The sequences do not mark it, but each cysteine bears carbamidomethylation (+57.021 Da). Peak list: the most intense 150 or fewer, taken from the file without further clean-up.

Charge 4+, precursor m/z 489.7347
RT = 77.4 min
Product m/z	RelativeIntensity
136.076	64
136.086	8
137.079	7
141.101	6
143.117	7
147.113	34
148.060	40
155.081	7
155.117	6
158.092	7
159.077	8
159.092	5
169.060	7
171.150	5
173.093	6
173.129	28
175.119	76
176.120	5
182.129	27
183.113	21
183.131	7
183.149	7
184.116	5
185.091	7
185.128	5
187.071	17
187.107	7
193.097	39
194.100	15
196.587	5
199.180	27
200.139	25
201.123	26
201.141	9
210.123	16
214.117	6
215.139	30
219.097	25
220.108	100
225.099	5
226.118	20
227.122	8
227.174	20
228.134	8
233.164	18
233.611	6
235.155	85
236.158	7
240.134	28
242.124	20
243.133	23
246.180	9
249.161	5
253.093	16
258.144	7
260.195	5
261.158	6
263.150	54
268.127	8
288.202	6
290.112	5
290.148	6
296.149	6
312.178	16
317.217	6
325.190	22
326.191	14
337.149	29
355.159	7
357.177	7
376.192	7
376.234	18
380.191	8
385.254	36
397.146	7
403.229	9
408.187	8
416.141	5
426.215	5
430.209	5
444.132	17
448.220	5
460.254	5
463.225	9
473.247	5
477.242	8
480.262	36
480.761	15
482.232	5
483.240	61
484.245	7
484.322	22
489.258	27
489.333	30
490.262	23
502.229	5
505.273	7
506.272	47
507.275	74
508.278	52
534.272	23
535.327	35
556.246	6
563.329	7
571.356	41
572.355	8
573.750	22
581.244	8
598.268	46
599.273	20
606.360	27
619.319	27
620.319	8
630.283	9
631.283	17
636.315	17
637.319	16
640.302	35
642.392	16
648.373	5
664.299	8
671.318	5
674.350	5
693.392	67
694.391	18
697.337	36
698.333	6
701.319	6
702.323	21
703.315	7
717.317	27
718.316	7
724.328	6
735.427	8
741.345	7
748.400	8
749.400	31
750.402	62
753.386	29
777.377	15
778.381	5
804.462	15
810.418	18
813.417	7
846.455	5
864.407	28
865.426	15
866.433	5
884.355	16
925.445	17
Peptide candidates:
1. [+26.0157]-VHLENMGSHDIVDGNHR (confidence 0.85)
2. anything else (confidence 0.15)
PTMs: an acetaldehyde adduct on the N-terminus
Precursor mass error: +1.5 ppm
Bond coverage: 12 of 16
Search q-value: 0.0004
Observed mass: 1954.910 Da
Ion assignments: y1 = 175.119, y2 = 312.178, y3 = 426.215, y4 = 483.240, y4 2+ = 242.124, y5 = 598.268, y6 = 697.337, y7 = 810.418, y8 = 925.445, y8 2+ = 463.225, b2 = 263.150, b3 = 376.234, b4 = 505.273, b5 = 619.319, b10 2+ = 573.750, b11 2+ = 630.283, y1-NH3 = 158.092, y4-NH3 2+ = 233.611, y5-NH3 = 581.244, y13-H2O 2+ = 717.317, b12-NH3 2+ = 671.318, a2 = 235.155, internal LEN = 357.177, internal HLE = 380.191, internal GSHD = 397.146, y1 iso1 = 176.120, a2 iso1 = 236.158, y4 iso1 = 484.245, y5 iso1 = 599.273, b5 iso1 = 620.319

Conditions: Origin (species): Mus musculus. The peptides come from proteins digested with trypsin. The peptide ions were fragmented by HCD; the mass spectrometer was Q Exactive Plus.